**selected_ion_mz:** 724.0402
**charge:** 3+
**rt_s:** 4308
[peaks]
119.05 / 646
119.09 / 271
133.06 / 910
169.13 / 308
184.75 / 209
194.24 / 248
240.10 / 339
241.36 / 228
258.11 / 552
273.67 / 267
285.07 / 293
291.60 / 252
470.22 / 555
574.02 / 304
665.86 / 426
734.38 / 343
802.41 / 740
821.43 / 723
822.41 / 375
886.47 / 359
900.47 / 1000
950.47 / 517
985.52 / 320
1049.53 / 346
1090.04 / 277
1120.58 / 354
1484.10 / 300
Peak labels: y6 (734.38); y7 +S (821.43); y8 +E (950.47); y9 +V (1049.53); y10 +A (1120.58); y12^2 +PL (665.86); y15^2 +SGE (802.41); y17^2 +PV (900.47); b2 +QE (258.11); y8-CH4SO (886.47); b2-H2O (240.10); b8-H2O (822.41); int(PVSGE) (470.22)
Candidates, best first:
- QELPVSGEPLAVESPM[Oxidation]TNKK (0.90)
Modifications: oxidation on M16; Molecular formula: C93H156N24O33S; Monoisotopic mass: 2169.0987 Da; Precursor error: +0.0 ppm; Explained intensity: 58%; Bonds covered: 9 of 19; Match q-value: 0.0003; Observed mass: 2169.099 Da; Residues whose order the peaks leave open: Q1-E2, P4-V5, S6-E8, P9-L10, P15-K20

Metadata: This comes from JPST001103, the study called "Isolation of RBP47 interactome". The biological material was derived from Arabidopsis thaliana. Recorded for this sample: material: leaf; extract: anti-GFP immunoprecipitate, on-bead tryptic digest. The proteins underwent trypsin digestion. Which instrument? LTQ Orbitrap.